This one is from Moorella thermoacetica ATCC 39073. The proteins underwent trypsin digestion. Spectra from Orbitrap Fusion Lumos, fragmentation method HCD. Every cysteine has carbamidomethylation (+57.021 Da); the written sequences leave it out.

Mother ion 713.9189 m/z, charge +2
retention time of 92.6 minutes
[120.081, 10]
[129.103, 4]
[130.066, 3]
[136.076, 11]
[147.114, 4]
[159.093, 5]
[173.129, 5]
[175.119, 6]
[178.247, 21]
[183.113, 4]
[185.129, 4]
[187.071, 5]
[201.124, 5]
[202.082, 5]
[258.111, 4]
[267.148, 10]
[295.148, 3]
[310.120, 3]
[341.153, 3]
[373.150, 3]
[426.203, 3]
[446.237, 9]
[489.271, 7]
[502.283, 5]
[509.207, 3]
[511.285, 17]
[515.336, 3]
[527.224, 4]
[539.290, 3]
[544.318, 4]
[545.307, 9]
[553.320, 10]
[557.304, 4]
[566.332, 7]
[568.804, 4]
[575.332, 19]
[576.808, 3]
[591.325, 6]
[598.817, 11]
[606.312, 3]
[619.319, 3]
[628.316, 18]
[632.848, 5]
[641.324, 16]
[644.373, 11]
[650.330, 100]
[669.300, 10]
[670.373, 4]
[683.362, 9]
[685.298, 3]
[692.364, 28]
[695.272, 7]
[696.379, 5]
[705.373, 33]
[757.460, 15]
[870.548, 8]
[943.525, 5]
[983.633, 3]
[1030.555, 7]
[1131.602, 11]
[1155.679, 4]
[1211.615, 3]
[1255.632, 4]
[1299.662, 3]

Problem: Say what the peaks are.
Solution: y7 (757.46); y6 (644.37); y5 (545.31); y4 (446.24); y8 (870.55); b2 (201.12); a2 (173.13); b2-18 (183.11); y11 (1155.68); b7 (670.37); y1-18 (129.10); y1 (147.11); b6-18 (539.29); y9 (983.63); b5-18 (426.20)

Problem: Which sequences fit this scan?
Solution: LSAGDLLLVVGNQK
Assignment confidence: 99%
Next best: none in contention